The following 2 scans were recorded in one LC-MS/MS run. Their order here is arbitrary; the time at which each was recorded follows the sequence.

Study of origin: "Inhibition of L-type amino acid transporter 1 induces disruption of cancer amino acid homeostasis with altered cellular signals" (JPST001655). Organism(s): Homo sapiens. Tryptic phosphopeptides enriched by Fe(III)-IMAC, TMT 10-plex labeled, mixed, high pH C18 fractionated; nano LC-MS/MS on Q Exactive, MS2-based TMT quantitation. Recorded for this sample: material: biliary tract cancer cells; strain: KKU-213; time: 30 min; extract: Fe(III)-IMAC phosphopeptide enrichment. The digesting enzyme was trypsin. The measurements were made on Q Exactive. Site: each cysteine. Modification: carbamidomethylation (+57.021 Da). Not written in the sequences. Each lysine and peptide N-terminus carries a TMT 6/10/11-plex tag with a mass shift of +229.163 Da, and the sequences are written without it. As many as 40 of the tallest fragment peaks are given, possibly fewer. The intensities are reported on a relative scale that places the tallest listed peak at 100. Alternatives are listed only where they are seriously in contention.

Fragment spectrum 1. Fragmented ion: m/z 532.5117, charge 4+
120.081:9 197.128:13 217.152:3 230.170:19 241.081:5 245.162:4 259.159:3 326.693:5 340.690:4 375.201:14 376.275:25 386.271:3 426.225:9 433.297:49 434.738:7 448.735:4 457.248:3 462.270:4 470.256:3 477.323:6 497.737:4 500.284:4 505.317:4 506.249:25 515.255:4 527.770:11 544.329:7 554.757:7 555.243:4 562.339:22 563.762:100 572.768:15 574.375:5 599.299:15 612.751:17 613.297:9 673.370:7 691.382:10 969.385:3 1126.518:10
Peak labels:
| m/z | ion |
|---|---|
| 120.081 | imm. F |
| 217.152 | y2^2 |
| 230.170 | tag ion |
| 259.159 | b2^2 |
| 340.690 | b3^2 |
| 375.201 | b4-H3PO4^2 |
| 376.275 | y1 |
| 386.271 | b1 |
| 433.297 | y2 |
| 448.735 | b5-H3PO4^2 |
| 500.284 | b2-NH3 |
| 506.249 | b6-H3PO4^2 |
| 544.329 | y3-H2O |
| 555.243 | b6^2 |
| 562.339 | y3 |
| 563.762 | b7-H3PO4^2 |
| 612.751 | b7^2 |
| 613.297 | b8-H3PO4^2 |
| 673.370 | y4-H2O |
| 691.382 | y4 |
| 1126.518 | b7-H3PO4 |
Shortlist: {"RMYS[+79.9663]FDDVLEEGK": "secure, 99%"}
Eluted at 80.8 min

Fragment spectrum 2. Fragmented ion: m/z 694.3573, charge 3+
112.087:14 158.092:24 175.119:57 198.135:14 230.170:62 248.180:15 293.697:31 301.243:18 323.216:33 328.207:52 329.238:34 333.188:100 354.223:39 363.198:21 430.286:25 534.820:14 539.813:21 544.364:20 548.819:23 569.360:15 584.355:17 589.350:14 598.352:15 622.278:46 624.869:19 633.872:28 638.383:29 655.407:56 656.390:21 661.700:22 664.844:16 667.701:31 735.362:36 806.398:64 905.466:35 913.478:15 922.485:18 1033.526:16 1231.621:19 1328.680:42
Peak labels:
| m/z | ion |
|---|---|
| 112.087 | imm. R-NH3 |
| 158.092 | y1-NH3 |
| 175.119 | y1 |
| 230.170 | tag ion |
| 293.697 | b3^2 |
| 301.243 | a1 |
| 328.207 | b4-H3PO4^2 |
| 329.238 | b1 |
| 333.188 | y3 |
| 430.286 | b2 |
| 539.813 | b8-H3PO4^2 |
| 569.360 | b3-NH3 |
| 589.350 | b9-H3PO4^2 |
| 622.278 | y6 |
| 624.869 | b10-H3PO4^2 |
| 655.407 | b4-H3PO4 |
| 661.700 | prec-H3PO4^3 |
| 664.844 | y13^2 |
| 735.362 | y7 |
| 806.398 | y8 |
| 905.466 | y9 |
| 1033.526 | y10 |
| 1231.621 | y12 |
| 1328.680 | y13 |
Shortlist: {"VTRS[+79.9663]PPTQVAISSDSAR": "secure, 99%"}
Eluted at 50.2 min